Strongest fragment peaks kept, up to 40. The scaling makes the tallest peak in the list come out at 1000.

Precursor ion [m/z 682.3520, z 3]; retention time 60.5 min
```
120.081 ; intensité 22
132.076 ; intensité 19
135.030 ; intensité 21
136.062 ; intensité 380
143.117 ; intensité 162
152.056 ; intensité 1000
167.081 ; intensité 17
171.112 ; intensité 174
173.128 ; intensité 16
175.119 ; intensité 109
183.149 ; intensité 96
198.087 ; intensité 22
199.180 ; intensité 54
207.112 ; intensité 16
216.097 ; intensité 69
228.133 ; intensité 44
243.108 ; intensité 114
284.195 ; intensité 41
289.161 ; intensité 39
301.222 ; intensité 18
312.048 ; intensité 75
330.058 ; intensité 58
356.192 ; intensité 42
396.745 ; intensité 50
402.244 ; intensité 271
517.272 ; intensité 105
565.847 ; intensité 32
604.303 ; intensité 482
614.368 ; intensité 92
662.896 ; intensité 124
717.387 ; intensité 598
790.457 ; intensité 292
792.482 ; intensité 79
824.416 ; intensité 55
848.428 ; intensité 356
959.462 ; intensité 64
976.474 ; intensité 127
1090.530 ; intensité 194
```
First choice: AVLQNTSQINQMLSDLNR
Est. probability: 0.99
Other contenders: -
Calculated mass: 2044.0371 Da
Precursor mass error: -1.4 ppm
Explained intensity: 53%
Bonds covered: 10 of 17
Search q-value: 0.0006
Labelled peaks: 175.119 y(1)+, 289.161 y(2)+, 402.244 y(3)+, 517.272 y(4)+, 604.303 y(5)+, 717.387 y(6)+, 848.428 y(7)+, 1090.530 y(9)+, 171.112 b(2)+, 284.195 b(3)+, 959.462 y(8)-NH3+, 824.416 b(8)-H2O+, 143.117 a(2)+, 198.087 internal NT-H2O, 216.097 internal NT, 228.133 internal IN, 243.108 internal QN, 356.192 internal LQN

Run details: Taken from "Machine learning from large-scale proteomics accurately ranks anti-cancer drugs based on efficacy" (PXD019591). The material is from Homo sapiens. Sample conditions: material: cancer cell line. Peptides were produced with trypsin as the protease. Mass spectrometer used: Q Exactive Plus.